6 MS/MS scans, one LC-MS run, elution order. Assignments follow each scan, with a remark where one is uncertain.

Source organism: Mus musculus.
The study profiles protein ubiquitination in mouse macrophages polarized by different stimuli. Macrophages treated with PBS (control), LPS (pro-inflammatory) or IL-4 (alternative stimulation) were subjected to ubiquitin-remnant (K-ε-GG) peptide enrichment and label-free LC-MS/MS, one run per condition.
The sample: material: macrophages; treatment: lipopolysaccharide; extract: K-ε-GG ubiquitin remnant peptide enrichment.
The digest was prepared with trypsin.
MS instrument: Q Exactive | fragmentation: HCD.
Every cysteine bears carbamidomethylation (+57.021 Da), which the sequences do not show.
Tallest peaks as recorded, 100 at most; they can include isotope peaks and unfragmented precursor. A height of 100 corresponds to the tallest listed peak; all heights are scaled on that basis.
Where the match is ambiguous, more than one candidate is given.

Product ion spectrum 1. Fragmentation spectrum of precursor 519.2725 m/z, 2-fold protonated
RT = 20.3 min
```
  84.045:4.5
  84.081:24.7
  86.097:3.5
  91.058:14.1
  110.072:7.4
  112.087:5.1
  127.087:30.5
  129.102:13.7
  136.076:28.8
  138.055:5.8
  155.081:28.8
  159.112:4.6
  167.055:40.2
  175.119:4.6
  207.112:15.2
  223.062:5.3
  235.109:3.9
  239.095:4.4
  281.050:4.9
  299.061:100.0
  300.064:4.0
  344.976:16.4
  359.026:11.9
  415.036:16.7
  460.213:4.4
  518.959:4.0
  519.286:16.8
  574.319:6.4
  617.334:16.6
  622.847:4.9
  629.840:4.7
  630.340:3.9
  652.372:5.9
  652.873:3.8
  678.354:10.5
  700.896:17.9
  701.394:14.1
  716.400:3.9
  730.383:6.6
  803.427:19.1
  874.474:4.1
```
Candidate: YASVEK(gg)AR
Estimated probability: 0.90
Lower-ranked matches: -
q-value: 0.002 | Protein match: Growth arrest-specific protein 7 (Gas7, Q60780) | Residues: 278-285
Peak assignments: [(84.05, "imm(E-H2O)"), (112.09, "imm(R-NH3)"), (136.08, "imm(Y)"), (175.12, "y1"), (207.11, "a2"), (235.11, "b2"), (617.33, "y4"), (716.40, "y5"), (803.43, "y6"), (874.47, "y7")]

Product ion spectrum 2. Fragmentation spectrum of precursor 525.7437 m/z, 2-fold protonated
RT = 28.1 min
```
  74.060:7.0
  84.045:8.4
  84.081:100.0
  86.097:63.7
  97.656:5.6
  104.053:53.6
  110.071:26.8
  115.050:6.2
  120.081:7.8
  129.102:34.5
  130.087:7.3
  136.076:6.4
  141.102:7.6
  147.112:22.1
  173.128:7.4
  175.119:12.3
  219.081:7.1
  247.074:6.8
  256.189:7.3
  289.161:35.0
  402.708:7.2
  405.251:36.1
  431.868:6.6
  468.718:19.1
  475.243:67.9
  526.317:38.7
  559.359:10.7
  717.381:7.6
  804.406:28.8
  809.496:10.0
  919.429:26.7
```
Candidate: MDSK(gg)WGGR
Estimated probability: 0.98
Lower-ranked matches: -
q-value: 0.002 | Protein match: Unconventional myosin-If (Myo1f, P70248) | Residues: 326-333
Peak assignments: [(104.05, "imm(M)"), (175.12, "y1"), (219.08, "a2"), (247.07, "b2"), (289.16, "y3"), (402.71, "y6^2"), (475.24, "y4"), (717.38, "y5"), (804.41, "y6"), (919.43, "y7")]

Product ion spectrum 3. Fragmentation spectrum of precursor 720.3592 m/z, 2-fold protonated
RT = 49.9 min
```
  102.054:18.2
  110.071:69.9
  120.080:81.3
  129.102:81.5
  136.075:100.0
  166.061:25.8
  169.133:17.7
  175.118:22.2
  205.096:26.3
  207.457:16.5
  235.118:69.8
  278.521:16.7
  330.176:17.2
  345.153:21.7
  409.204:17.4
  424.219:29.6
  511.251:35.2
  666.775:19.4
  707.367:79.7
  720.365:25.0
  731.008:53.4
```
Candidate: no confident match

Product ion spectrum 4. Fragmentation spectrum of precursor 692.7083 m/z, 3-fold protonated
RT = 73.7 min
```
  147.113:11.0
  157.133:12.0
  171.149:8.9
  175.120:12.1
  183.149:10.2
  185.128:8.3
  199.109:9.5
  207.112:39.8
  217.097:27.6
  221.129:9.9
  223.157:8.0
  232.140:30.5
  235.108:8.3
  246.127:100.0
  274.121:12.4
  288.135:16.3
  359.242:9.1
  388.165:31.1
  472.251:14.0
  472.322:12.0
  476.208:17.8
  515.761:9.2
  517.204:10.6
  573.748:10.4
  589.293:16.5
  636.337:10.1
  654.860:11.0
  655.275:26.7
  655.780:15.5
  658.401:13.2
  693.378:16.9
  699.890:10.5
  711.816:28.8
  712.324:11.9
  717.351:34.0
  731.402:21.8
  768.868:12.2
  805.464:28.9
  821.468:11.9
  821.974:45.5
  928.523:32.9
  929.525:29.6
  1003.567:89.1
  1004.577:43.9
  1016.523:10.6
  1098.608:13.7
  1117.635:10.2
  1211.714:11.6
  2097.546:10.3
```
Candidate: CINITK(gg)QTPTFWILAR
Estimated probability: 0.98
Lower-ranked matches: -
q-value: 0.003 | Protein match: NEDD8-activating enzyme E1 regulatory subunit (Nae1, Q8VBW6) | Residues: 294-309
Peak assignments: [(175.12, "y1"), (246.13, "a2"), (274.12, "b2"), (359.24, "y3"), (388.17, "b3"), (472.25, "internal TK(gg)Q"), (472.32, "y4"), (636.34, "b10^2"), (658.40, "y5"), (805.46, "y6"), (1003.57, "y8"), (1004.58, "y8+i")]

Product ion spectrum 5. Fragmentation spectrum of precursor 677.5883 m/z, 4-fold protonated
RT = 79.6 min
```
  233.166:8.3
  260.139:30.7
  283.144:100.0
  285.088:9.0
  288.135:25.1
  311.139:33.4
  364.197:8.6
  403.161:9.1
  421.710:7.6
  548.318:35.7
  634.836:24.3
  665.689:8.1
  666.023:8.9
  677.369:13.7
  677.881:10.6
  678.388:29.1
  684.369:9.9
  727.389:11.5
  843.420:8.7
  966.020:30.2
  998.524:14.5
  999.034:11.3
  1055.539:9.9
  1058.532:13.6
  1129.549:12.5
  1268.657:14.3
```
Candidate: YFTWDPTRFPQPLNM(ox)LEHLASK
Estimated probability: 0.90
Lower-ranked matches: -
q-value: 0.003 | Protein match: Neutral alpha-glucosidase AB (Ganab, Q8BHN3) | Residues: 438-459
Peak assignments: [(260.14, "internal TW-CO"), (283.14, "a2"), (288.14, "internal TW"), (311.14, "b2"), (403.16, "internal TWD"), (634.84, "y11^2"), (665.69, "y17^3"), (666.02, "y17^3+i"), (684.37, "y6"), (727.39, "internal PTRFPQ"), (1055.54, "y18^2"), (1058.53, "y9"), (1268.66, "y11")]

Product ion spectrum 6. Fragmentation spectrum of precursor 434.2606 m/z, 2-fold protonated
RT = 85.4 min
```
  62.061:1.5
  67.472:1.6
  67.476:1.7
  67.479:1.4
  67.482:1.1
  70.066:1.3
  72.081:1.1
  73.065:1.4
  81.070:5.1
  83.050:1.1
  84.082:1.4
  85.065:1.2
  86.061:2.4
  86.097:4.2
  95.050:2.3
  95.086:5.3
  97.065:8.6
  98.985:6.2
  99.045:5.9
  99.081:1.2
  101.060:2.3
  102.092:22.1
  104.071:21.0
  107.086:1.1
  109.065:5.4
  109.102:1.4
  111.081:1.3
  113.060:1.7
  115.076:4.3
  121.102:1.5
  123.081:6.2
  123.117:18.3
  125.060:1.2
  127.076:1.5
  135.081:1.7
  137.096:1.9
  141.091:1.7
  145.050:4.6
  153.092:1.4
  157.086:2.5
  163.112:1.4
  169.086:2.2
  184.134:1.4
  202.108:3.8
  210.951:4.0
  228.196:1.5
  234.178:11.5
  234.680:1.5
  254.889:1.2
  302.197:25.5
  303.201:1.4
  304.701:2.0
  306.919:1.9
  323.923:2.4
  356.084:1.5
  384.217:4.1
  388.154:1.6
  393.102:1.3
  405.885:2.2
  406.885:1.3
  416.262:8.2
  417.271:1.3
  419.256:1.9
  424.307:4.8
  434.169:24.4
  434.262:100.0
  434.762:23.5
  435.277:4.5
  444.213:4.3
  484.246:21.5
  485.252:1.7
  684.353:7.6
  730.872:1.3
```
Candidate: none found